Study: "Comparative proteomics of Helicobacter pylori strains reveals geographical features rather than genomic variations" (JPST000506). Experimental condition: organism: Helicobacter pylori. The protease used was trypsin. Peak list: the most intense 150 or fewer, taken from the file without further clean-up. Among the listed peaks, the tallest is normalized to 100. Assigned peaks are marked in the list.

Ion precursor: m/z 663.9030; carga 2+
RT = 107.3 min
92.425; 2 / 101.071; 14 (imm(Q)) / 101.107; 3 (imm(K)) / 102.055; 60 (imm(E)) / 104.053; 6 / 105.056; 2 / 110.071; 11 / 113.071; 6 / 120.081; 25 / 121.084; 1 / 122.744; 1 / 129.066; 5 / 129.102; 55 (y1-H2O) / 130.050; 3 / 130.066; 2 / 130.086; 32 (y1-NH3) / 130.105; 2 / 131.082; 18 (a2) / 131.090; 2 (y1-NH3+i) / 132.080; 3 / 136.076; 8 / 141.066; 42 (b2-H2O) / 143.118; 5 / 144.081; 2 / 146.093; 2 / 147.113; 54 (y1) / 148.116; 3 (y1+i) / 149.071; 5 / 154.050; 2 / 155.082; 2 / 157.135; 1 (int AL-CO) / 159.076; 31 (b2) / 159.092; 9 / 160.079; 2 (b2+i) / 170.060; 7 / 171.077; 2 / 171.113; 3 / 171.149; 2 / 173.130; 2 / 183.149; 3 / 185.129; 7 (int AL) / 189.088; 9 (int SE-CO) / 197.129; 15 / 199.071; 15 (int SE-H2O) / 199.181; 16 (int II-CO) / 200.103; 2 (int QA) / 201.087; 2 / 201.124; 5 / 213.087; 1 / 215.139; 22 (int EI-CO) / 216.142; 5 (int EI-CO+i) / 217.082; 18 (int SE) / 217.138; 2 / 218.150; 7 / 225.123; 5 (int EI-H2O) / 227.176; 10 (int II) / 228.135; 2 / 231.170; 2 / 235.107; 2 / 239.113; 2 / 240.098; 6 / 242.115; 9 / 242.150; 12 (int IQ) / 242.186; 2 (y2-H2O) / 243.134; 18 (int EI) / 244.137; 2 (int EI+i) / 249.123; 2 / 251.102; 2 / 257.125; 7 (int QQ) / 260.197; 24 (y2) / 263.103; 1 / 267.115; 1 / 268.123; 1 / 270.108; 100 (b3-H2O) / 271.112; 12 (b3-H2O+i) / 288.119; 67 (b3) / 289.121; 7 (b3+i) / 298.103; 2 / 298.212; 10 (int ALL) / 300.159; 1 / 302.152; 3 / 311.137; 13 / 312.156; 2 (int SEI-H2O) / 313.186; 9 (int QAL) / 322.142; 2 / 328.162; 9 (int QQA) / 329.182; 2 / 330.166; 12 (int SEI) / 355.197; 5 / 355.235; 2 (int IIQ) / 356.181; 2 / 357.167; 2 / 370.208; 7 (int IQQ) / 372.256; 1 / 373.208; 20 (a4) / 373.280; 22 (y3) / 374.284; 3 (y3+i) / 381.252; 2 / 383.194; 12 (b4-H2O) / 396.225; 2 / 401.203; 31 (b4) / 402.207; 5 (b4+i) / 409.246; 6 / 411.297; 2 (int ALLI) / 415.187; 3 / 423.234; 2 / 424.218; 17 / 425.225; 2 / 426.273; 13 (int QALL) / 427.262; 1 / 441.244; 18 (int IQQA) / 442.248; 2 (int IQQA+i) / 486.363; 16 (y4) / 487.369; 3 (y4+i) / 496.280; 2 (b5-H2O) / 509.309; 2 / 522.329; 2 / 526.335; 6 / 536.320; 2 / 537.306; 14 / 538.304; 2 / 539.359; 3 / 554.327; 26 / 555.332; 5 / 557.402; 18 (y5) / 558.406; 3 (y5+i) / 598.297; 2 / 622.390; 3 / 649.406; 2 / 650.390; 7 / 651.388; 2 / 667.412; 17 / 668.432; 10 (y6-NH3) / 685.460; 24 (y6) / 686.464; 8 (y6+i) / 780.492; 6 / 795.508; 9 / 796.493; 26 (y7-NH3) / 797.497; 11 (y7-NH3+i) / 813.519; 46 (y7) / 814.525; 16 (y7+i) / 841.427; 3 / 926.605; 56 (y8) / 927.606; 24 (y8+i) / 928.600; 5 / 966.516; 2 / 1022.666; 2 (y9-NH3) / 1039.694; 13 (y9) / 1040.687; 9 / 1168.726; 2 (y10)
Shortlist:
1. ASEIIQQALLIK	0.99
Explained intensity: 75%
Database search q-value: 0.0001
Protein match: Dual-specificity RNA methyltransferase RlmN (rlmN, O25970)
Residues: 143-154
Order not fixed by the main ion series: A1-S2